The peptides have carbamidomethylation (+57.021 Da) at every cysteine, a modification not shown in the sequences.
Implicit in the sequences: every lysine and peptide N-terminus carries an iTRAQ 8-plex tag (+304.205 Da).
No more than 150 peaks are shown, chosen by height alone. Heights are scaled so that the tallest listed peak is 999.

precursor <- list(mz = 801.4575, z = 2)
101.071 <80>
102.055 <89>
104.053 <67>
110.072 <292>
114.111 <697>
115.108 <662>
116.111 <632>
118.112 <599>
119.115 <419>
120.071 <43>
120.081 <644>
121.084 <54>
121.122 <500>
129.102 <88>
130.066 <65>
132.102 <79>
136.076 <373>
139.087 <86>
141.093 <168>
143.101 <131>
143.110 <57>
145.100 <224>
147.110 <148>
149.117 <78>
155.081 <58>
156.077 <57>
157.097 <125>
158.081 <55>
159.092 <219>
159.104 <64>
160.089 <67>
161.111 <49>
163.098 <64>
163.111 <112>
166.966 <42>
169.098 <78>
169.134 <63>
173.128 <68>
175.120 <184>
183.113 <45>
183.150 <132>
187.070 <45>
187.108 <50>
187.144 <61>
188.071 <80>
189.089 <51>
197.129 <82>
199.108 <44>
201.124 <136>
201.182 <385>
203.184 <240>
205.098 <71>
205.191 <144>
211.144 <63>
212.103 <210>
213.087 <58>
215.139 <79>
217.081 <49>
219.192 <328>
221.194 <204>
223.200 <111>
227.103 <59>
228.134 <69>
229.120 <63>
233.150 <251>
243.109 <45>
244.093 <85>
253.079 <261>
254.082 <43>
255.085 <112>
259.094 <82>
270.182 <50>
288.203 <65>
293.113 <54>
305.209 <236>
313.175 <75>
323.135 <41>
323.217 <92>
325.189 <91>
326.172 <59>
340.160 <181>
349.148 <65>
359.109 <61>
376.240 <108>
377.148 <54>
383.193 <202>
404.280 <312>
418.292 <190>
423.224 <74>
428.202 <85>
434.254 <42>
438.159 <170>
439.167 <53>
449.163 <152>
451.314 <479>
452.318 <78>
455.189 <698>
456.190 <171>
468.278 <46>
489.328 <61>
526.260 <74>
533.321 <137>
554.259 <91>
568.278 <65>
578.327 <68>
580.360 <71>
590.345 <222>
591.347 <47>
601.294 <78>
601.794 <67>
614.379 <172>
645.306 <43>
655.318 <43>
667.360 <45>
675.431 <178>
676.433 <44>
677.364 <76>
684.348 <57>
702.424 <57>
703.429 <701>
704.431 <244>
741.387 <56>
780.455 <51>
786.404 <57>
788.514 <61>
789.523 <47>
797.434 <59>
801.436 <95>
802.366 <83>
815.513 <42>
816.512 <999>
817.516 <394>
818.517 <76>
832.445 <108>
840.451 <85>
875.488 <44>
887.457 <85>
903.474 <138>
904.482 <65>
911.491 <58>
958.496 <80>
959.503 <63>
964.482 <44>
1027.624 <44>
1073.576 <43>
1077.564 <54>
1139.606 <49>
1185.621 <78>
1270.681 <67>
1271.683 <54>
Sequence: VEGLLPNQDVTL
Match confidence: 99%
PTMs: only the fixed ones; Chemical formula: C64[13C]7H120N17[15N]O23; Error: +1.6 ppm; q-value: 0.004; From protein: Putative acyl-coenzyme A thioesterase 2, mitochondrial-like (C7M84_002128, A0A3R7MDS3); Taxon: Penaeus vannamei; Neutral mass: 1600.900 Da
Peak annotations: 816.512 b5 | 703.429 b4 | 455.189 internal-PNQD | 114.111 tag reporter | 115.108 tag reporter | 116.111 tag reporter | 118.112 tag reporter | 121.122 tag reporter | 119.115 tag reporter | 817.516 b5 M+1 | 404.280 b1 | 233.150 y2 | 704.431 b4 M+1 | 590.345 b3 | 340.160 internal-PNQ | 675.431 a4 | 456.190 internal-PNQD M+1 | 533.321 b2 | 554.259 internal-PNQDV | 325.189 internal-LPN | 102.055 E immonium | 101.071 Q immonium | 215.139 y2-H2O | 132.102 y1 | 818.517 b5 M+2 | 1270.681 b9 | 788.514 a5 | 786.404 y7 | 1271.683 b9 M+1 | 591.347 b3 M+1 | 789.523 a5 M+1 | 676.433 a4 M+1

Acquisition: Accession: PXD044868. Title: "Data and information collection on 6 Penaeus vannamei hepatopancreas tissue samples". Sample organism: Penaeus vannamei. Sample details: material: hepatopancreas; treatment: white spot syndrome virus infection; time: 12 h post infection. The enzyme used for digestion was trypsin. Mass spectrometer used: Q Exactive HF.